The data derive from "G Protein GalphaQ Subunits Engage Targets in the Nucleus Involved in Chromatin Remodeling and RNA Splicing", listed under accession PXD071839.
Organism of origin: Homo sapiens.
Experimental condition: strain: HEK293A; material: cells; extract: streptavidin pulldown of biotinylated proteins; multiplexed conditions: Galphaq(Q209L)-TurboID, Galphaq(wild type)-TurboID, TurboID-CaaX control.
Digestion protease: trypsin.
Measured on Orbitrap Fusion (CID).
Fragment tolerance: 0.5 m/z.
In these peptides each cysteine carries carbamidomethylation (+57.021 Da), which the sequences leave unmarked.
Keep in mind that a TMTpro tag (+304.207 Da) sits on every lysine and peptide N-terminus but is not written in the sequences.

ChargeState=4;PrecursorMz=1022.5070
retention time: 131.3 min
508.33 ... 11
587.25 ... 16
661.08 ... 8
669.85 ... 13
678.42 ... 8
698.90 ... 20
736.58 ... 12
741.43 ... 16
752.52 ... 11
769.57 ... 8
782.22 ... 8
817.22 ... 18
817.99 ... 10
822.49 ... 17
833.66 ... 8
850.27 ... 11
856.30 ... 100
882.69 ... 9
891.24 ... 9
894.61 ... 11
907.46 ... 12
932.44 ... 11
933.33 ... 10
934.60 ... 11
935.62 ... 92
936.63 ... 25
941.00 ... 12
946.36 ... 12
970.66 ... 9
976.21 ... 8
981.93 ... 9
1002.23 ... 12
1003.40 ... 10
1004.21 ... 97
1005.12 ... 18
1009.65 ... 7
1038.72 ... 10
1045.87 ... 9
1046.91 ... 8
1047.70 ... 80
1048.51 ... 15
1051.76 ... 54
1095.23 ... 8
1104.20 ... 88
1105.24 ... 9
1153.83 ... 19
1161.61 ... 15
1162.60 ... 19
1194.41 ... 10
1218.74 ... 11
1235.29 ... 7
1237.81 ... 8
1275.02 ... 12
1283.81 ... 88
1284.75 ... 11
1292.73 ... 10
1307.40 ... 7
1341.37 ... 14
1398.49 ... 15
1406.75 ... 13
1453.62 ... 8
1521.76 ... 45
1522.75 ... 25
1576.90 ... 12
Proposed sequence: MLESGLPEMNDPYVLSPEDDDDHQKDGK
Confidence in the match: confident
Modifications: only the fixed ones; Formula: C157[13C]21H279N37[15N]6O61S2; Calculated mass: 4086.0020 Da; Error: -0.8 ppm; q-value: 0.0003; Species: Homo sapiens
Labelled peaks:
* 856.30 = y(17)³⁺
* 1004.21 = y(12)²⁺
* 935.62 = b(6)
* 1104.20 = y(14)²⁺
* 1283.81 = y(17)²⁺
* 1047.70 = y(13)²⁺
* 1051.76 = y(22)³⁺
* 1521.76 = b(11)
* 936.63 = b(6) M+1
* 1522.75 = b(11) M+1
* 1153.83 = y(15)²⁺
* 822.49 = b(5)
* 1161.61 = b(8)
* 1398.49 = y(19)²⁺
* 1341.37 = y(18)²⁺
* 1406.75 = b(10)
* 941.00 = b(14)²⁺
* 736.58 = y(14)³⁺
* 1576.90 = y(22)²⁺
* 508.33 = y(2)
* 894.61 = y(18)³⁺
* 1292.73 = b(9)
* 1038.72 = y(4)-NH3
* 769.57 = y(15)³⁺
* 678.42 = b(3)
* 1095.23 = y(14)-H2O²⁺
* 661.08 = y(6)²⁺
* 976.21 = y(20)³⁺
* 833.66 = y(9)²⁺
* 1235.29 = y(16)²⁺